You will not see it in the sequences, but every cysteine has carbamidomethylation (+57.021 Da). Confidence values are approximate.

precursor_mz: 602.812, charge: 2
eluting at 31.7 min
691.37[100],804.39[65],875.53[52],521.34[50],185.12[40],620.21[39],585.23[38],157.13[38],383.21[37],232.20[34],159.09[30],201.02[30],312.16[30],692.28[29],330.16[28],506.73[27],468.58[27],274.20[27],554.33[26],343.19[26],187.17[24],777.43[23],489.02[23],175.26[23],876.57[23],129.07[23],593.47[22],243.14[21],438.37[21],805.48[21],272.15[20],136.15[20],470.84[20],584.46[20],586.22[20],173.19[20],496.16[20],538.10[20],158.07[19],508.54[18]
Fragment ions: y(1) +R (175.26); y(2) +G (232.20); y(5) +SSD (521.34); y(6) +V (620.21); y(7) +A (691.37); y(8) +L (804.39); y(9) +A (875.53); y(9)^2+ (438.37); b(3) +ESL (330.16); b(6) +ALA (585.23); y(1)-H2O (157.13); b(3)-H2O (312.16); b(4)-H2O (383.21); b(5)-H2O (496.16); y(7) iso1 (692.28); y(8) iso1 (805.48); y(9) iso1 (876.57)
Putative peptide: ESLALAVSSDGR
P(correct): 99%
Calculated monoisotopic mass: 1203.6095 Da; Matched intensity: 54%; Cleavages seen: 7 of 11; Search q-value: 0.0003; Order taken from the database: E1-L3, S8-D10

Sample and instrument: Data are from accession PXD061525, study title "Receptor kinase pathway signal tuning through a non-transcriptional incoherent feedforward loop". organism=Arabidopsis thaliana. The sample: treatment: CLE45 peptide; material: seedlings; dose: 20 nM; time: 2 h treatment; extract: anti-GFP immunoprecipitate, MAKR5 gel band 60-100 kDa. Proteins were subjected to digestion with trypsin. The measurements were made on Orbitrap Fusion. Expect fragment mass errors of up to 0.5 m/z.